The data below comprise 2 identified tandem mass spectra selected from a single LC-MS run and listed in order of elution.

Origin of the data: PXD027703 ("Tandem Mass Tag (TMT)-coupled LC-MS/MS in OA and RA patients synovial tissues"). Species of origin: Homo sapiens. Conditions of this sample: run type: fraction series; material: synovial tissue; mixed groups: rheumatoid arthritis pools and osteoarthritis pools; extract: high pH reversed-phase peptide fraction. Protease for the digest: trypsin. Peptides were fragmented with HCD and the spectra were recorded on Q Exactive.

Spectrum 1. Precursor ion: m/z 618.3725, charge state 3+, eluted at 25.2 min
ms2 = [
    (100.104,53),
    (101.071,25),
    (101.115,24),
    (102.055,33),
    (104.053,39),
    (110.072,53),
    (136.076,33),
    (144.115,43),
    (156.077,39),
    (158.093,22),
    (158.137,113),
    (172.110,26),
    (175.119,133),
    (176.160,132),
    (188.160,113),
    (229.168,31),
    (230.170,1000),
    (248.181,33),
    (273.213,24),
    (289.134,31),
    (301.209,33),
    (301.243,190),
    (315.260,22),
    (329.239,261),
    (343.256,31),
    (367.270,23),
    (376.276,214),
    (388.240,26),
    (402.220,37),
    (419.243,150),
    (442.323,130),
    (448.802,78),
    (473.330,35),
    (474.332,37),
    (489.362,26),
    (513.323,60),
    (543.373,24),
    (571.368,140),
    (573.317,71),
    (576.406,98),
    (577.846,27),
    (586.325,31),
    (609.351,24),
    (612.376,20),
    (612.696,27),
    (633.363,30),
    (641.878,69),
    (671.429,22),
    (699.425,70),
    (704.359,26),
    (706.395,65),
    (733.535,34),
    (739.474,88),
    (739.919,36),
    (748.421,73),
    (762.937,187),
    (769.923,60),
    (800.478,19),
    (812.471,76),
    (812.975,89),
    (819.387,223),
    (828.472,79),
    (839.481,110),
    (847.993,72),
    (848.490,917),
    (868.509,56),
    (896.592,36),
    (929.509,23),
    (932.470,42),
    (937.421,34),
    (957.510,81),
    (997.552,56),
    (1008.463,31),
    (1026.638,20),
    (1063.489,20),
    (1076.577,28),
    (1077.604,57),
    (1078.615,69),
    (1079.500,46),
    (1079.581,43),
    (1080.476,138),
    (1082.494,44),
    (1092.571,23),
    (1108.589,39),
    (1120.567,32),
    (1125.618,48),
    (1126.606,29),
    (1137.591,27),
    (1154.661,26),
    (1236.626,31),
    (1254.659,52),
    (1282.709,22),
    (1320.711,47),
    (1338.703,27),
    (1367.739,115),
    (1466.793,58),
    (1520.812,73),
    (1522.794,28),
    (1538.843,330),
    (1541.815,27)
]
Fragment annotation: [(101.071, "Imm-Q"), (102.055, "Imm-E"), (136.076, "Imm-Y"), (230.170, "intact tag"), (301.243, "a1"), (329.239, "b1"), (367.270, "y2(2+)"), (376.276, "y1"), (442.323, "b2"), (448.802, "y3(2+)"), (513.323, "y4(2+)"), (543.373, "a3"), (571.368, "b3"), (577.846, "y5(2+)"), (612.696, "parent-NH3(3+)"), (633.363, "y6-NH3(2+)"), (641.878, "y6(2+)"), (671.429, "a4"), (699.425, "b4"), (706.395, "y7(2+)"), (733.535, "y2"), (762.937, "y8(2+)"), (828.472, "b5"), (896.592, "y3"), (929.509, "a6"), (957.510, "b6"), (1092.571, "a7"), (1120.567, "b7")]
Candidate sequences:
* [TMT6plex]-VLEQEEYK[TMT6plex]K[TMT6plex], probability 0.99
Modified residues: a TMT 6/10/11-plex tag on the N-terminus, a TMT 6/10/11-plex tag on K8 and a TMT 6/10/11-plex tag on K9; Chemical formula: C76[13C]12H144N15[15N]3O24; Explained intensity: 38%; Cleavages seen: 8 of 8

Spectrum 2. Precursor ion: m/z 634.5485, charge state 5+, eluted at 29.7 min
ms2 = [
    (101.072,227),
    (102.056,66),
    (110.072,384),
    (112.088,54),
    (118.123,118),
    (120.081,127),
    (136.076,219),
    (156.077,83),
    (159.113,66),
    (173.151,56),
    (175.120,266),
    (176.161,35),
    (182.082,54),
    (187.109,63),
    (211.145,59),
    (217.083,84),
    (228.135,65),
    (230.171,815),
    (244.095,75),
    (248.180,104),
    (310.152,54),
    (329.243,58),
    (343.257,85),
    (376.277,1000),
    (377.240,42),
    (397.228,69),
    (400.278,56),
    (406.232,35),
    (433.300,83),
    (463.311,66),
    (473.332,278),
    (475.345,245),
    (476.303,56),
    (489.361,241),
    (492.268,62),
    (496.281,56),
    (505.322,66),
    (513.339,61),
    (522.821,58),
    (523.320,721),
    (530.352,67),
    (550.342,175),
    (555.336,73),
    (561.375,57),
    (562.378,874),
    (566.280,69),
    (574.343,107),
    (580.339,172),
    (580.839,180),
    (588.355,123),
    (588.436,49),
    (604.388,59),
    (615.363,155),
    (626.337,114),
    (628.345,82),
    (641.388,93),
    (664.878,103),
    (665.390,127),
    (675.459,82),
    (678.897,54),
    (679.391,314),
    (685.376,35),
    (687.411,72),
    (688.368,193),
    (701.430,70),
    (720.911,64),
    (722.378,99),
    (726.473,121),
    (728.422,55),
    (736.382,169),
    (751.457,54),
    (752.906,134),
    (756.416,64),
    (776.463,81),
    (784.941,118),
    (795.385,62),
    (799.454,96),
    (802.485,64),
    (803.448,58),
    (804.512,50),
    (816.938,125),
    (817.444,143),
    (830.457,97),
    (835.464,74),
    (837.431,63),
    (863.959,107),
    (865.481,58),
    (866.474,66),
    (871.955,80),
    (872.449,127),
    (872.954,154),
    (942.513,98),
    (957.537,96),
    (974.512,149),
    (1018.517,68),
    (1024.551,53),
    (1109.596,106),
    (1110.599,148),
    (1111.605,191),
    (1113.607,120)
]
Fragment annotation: [(101.072, "Imm-Q"), (102.056, "Imm-E"), (230.171, "intact tag"), (376.277, "y1"), (475.345, "y2"), (496.281, "y7(2+)"), (523.320, "b5(2+)"), (555.336, "b3-H2O"), (562.378, "y3"), (615.363, "b7(2+)"), (675.459, "y4"), (679.391, "b8(2+)"), (688.368, "b4"), (752.906, "b9(2+)"), (816.938, "b10(2+)"), (817.444, "b10(2+) M+1"), (866.474, "b11(2+)"), (974.512, "b13(2+)")]
Candidate sequences:
* [TMT6plex]-TEIDK[TMT6plex]PSQM[Oxidation]QVTDVQDNSISVK[TMT6plex] isolated at M+3, probability 0.98
Modified residues: a TMT 6/10/11-plex tag on the N-terminus, a TMT 6/10/11-plex tag on K5, oxidation on M9 and a TMT 6/10/11-plex tag on K22; Chemical formula: C126[13C]12H232N31[15N]3O47S; Explained intensity: 41%; Cleavages seen: 13 of 21